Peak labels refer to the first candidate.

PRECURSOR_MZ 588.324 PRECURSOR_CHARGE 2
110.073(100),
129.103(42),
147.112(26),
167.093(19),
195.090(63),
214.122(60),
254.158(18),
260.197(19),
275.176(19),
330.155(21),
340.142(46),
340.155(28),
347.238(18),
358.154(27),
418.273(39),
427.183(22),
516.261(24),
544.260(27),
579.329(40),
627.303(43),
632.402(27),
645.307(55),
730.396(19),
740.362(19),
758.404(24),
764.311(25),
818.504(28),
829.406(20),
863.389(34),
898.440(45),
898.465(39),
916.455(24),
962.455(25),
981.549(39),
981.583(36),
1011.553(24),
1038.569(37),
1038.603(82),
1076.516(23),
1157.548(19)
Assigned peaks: 147.112 = y1 | 260.197 = y2 | 418.273 = y4 | 632.402 = y6 | 818.504 = y8 | 981.549 = y9 | 1038.569 = y10 | 195.090 = b2 | 358.154 = b3 | 544.260 = b5 | 645.307 = b6 | 829.406 = b8 | 916.455 = b9 | 129.103 = y1-H2O | 340.142 = b3-H2O | 427.183 = b4-H2O | 627.303 = b6-H2O | 740.362 = b7-H2O | 898.440 = b9-H2O | 1011.553 = b10-H2O | 167.093 = a2 | 330.155 = a3 | 516.261 = a5 | 579.329 = precursor-H2O++ | 110.073 = immonium H
Call: HGYSVTIASIK (99%)
PTMs: none | Calculated mass: 1174.6346 Da | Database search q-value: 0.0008 | Measured neutral mass: 1174.633 Da

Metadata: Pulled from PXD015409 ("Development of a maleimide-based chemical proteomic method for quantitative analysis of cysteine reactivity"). The sample originates from Chlamydomonas reinhardtii. The peptides come from proteins digested with trypsin. Recorded on TripleTOF 5600.